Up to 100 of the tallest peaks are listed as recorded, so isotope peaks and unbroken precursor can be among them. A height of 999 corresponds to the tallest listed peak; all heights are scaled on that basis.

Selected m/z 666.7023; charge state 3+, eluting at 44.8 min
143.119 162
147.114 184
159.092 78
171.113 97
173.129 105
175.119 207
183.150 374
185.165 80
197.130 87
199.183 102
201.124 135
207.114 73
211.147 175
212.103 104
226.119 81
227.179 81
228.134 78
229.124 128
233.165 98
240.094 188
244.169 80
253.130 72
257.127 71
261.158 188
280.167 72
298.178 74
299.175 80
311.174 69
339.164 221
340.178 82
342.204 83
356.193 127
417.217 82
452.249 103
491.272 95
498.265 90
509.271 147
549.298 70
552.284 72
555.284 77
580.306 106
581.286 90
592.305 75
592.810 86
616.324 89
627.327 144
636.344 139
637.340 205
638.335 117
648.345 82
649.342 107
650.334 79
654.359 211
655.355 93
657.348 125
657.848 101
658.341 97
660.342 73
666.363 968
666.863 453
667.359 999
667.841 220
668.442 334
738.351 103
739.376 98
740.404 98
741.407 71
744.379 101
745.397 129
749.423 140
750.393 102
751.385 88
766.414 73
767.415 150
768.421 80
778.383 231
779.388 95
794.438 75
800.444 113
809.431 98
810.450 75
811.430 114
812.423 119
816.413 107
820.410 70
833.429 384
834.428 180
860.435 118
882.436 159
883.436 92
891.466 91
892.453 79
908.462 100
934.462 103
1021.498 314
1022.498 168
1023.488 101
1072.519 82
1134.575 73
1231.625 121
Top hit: (cam)-QAVLGAGLPISTPC(cam)TTINK
Match confidence: 40%
Ions assigned: 147.114 y(1); 240.094 b(2)-NH3; 257.127 b(2); 261.158 y(2); 280.167 int. PIS-H2O; 298.178 int. PIS; 339.164 b(3)-NH3; 356.193 b(3); 417.217 y(7)^2; 452.249 b(4)-NH3; 509.271 b(5)-NH3; 580.306 b(6)-NH3; 616.324 y(11)^2; 636.344 b(7)-H2O; 637.340 b(7)-NH3; 654.359 b(7); 749.423 b(8)-H2O; 833.429 y(7); 834.428 y(7) 13C; 934.462 y(8); 1021.498 y(9); 1022.498 y(9) 13C; 1134.575 y(10); 1231.625 y(11)

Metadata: Organism of origin: Homo sapiens. Experimental condition: material: kidney biopsy, formalin-fixed paraffin-embedded; clinical group: focal segmental glomerulosclerosis (children). Proteolysis was carried out with trypsin. Setup: Q Exactive HF, HCD.